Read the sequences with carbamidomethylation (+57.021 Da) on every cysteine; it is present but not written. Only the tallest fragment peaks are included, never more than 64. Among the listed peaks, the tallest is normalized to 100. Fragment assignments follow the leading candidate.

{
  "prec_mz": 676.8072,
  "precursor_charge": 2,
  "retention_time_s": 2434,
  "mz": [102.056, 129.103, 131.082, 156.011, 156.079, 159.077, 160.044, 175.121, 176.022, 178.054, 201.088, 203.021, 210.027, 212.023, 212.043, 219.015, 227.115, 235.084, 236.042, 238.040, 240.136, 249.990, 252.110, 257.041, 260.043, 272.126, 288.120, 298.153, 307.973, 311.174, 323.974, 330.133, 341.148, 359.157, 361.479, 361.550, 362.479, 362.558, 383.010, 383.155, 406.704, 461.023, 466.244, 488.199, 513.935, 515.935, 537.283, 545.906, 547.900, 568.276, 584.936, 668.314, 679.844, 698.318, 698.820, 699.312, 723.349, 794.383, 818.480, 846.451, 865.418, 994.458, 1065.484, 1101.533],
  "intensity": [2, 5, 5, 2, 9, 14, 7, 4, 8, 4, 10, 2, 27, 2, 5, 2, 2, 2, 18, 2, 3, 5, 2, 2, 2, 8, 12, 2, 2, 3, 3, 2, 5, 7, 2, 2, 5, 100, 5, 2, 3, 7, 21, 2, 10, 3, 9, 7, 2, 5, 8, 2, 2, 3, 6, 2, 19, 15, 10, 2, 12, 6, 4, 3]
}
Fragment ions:
156.079: y1
227.115: y2
298.153: y3
466.244: y5
537.283: y6
723.349: y8
794.383: y9
865.418: y10
994.458: y11
1065.484: y12
159.077: b2
288.120: b3
359.157: b4
488.199: b5
341.148: b4-H2O
131.082: a2
240.136: internal APA
272.126: internal AEA
311.174: internal APAA
330.133: internal EAE
102.056: immonium E
Candidates:
- SAEAEAAGEAPAAAH, 99%
Modifications: none
Matched intensity: 35%
Bond coverage: 11 of 14
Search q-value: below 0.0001
Neutral mass: 1351.600 Da

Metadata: Protease used: trypsin. The data come from Q Exactive.